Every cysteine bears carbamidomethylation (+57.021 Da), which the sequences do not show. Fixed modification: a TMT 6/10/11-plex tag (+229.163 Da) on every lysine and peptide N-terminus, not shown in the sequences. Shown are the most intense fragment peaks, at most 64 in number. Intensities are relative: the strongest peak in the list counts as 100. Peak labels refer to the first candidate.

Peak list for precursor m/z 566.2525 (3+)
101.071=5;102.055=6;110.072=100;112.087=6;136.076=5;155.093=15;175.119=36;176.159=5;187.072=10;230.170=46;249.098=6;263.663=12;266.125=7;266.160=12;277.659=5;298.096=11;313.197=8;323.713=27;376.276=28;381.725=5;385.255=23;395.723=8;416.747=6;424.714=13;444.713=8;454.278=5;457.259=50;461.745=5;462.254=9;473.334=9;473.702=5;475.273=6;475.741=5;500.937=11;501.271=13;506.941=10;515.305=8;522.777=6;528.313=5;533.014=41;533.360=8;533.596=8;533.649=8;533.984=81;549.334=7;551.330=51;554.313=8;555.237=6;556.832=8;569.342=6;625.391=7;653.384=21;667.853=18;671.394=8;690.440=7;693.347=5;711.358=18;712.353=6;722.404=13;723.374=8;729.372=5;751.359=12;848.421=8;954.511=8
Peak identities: [(175.119, "y1"), (385.255, "y3"), (473.702, "y7^2+"), (555.237, "b3"), (751.359, "b5"), (444.713, "b6^2+"), (454.278, "y4-H3PO4"), (551.330, "y5-H3PO4"), (711.358, "y6-H3PO4"), (848.421, "y7-H3PO4"), (424.714, "y7-H3PO4^2+"), (522.777, "y9-H3PO4^2+"), (457.259, "b3-H3PO4"), (554.313, "b4-H3PO4"), (653.384, "b5-H3PO4"), (395.723, "b6-H3PO4^2+"), (475.741, "b7-H3PO4^2+"), (533.596, "precursor-H3PO4^3+"), (298.096, "int(HC)"), (110.072, "imm(H)"), (112.087, "imm(R-NH3)"), (230.170, "intact tag")]
Suggested sequence: SGT(ph)PVHCPS(ph)PIR
Confidence: 75%
Runners-up: S(ph)GTPVHCPS(ph)PIR (20%)
From protein: BAG family molecular chaperone regulator 3 (Bag3, Q9JLV1); Residues: 289-300; Species: Mus musculus; Neutral mass: 1695.736 Da

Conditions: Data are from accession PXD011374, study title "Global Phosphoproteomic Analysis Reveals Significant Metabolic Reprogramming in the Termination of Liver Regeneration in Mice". Species of origin: Mus musculus. The sample: material: liver; extract: phosphopeptides (IMAC enrichment). Digestion was done with trypsin. MS/MS on Q Exactive Plus, fragmentation by HCD.